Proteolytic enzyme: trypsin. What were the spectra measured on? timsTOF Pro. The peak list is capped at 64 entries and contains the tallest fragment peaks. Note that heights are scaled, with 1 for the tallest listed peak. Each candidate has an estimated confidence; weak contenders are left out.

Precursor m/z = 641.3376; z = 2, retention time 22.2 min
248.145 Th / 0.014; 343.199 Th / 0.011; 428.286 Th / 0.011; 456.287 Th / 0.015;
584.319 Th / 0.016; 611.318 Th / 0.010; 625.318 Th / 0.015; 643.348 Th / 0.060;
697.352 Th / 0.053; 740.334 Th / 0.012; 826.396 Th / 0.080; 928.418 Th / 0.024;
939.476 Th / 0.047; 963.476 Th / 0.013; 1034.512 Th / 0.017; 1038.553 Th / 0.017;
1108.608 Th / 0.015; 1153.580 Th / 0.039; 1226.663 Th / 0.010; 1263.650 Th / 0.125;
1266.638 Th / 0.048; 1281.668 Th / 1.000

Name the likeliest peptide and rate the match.
KDVLEGSSFATK - 0.99

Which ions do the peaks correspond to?
b3 (343.199), a4 (428.286), b4 (456.287), b6-NH3 (625.318), y7 (697.352), y8 (826.396), y9 (939.476), b9 (963.476), b10 (1034.512), y10 (1038.553), y11 (1153.580), p (1281.668)

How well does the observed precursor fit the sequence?
Error in ppm: -0.5 (calculated m/z 641.3379).